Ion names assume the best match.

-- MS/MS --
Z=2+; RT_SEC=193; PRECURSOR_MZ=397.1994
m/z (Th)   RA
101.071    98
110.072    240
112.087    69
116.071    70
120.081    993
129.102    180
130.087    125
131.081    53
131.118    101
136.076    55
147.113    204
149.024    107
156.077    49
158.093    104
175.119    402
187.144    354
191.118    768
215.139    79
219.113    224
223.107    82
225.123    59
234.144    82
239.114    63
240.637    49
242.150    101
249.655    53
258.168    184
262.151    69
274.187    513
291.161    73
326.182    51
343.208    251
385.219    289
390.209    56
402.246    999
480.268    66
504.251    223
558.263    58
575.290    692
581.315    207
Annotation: 175.119 -> y1 +R, 262.151 -> y2 +S, 390.209 -> y3 +Q, 504.251 -> y4 +N, 575.290 -> y5 +A, 219.113 -> b2 +AF, 158.093 -> y1-NH3, 558.263 -> y5-NH3, 191.118 -> a2, 101.071 -> imm Q, 112.087 -> imm R-NH3, 120.081 -> imm F
Proposed sequence: AFANQSR
Estimated confidence: high, 90%
Mods: none
Explained intensity: 44%
Backbone bonds with an ion: 5 of 6
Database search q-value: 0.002
Organism: Chlamydomonas reinhardtii
Observed mass: 792.384 Da
Order not shown by the fragments: A1-F2

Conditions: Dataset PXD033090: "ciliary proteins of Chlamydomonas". Organism of origin: Chlamydomonas reinhardtii. The sample: strain: 21gr (CC-1690, mt+); genotype: wild type; material: cilia. The proteins had been digested by trypsin. The peptide ions were fragmented by HCD; the mass spectrometer was Q Exactive HF.